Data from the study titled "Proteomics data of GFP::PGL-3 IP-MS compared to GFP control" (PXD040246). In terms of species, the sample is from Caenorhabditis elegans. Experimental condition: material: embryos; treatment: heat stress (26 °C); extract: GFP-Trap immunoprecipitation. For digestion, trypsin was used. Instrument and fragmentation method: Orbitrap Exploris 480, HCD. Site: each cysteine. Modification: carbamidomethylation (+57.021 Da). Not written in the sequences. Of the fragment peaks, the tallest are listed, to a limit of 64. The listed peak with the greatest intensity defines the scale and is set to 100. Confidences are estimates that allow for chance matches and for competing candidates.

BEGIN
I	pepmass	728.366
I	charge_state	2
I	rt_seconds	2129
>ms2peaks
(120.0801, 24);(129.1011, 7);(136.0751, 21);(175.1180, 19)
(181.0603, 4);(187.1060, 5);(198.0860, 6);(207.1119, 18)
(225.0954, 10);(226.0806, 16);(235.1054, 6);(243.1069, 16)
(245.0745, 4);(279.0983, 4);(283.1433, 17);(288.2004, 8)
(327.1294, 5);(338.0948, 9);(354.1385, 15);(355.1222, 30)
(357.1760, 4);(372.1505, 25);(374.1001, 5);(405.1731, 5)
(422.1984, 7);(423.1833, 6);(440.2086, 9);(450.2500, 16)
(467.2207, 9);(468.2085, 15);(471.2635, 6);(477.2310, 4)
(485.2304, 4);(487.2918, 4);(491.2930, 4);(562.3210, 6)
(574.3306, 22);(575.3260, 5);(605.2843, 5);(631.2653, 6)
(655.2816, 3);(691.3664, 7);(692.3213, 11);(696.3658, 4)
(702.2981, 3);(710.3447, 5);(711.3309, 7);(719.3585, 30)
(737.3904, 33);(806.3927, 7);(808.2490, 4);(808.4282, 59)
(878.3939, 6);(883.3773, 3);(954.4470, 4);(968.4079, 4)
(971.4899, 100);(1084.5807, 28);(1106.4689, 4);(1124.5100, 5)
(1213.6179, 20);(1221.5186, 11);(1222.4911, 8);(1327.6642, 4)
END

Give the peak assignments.
175.1180 y(1), 288.2004 y(2), 487.2918 y(4), 574.3306 y(5), 737.3904 y(6), 808.4282 y(7), 971.4899 y(8), 1084.5807 y(9), 1213.6179 y(10), 1327.6642 y(11), 243.1069 b(2), 372.1505 b(3), 485.2304 b(4), 225.0954 b(2)-H2O, 226.0806 b(2)-NH3, 354.1385 b(3)-H2O, 355.1222 b(3)-NH3, 467.2207 b(4)-H2O, 468.2085 b(4)-NH3, 631.2653 b(5)-NH3, 702.2981 b(6)-NH3, 719.3585 prec-H2O++, 207.1119 YA-CO internal, 235.1054 YA internal, 357.1760 NEI internal, 477.2310 EIYA internal, 136.0751 imm Y

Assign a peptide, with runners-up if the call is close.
{"QNEIYAYSAQIR": 0.99}

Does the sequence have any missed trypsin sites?
The peptide contains none.